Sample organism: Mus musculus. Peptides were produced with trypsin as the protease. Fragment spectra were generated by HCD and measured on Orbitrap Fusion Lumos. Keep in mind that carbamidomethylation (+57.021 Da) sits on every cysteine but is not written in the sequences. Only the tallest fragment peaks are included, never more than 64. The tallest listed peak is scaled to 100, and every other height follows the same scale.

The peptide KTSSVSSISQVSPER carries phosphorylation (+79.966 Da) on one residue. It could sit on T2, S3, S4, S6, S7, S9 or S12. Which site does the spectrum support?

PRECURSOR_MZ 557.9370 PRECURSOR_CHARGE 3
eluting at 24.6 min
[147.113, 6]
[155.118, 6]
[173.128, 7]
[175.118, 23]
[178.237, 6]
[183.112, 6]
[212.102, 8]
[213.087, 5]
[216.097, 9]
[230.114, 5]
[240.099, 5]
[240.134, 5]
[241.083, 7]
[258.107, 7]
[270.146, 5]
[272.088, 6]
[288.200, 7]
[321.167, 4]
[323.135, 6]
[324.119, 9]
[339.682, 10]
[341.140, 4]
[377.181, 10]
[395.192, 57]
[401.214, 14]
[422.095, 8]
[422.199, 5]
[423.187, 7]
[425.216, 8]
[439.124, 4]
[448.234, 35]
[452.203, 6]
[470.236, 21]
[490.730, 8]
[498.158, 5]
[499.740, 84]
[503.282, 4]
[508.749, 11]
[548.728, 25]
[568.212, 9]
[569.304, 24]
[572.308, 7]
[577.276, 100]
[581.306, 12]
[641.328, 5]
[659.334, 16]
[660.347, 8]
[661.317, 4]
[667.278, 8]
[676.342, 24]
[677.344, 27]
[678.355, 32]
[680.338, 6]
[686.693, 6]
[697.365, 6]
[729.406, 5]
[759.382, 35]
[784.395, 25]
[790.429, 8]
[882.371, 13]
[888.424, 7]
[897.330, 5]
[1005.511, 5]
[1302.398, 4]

Take y4 at 568.212, y5 at 667.278 and b10 at 1005.511: this evidence fits S12 and not S9. The site that agrees with y4 at 568.212, b7 at 677.344 and y7 at 882.371 is S12 and not S7. ion(s): y4 at 568.212, b7 at 677.344 and y7 at 882.371 | fits: S12 | does not fit: S6. Localized to S12: KTSSVSSISQVS[Phospho]PER.

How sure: 0.99
Annotated peaks: 175.118 (y1), 401.214 (y3), 470.236 (y4-H3PO4), 503.282 (b5), 568.212 (y4), 569.304 (y5-H3PO4), 572.308 (b6-H2O), 659.334 (b7-H2O), 667.278 (y5), 677.344 (b7), 697.365 (y6-H3PO4), 784.395 (y7-H3PO4), 790.429 (b8), 882.371 (y7), 1005.511 (b10)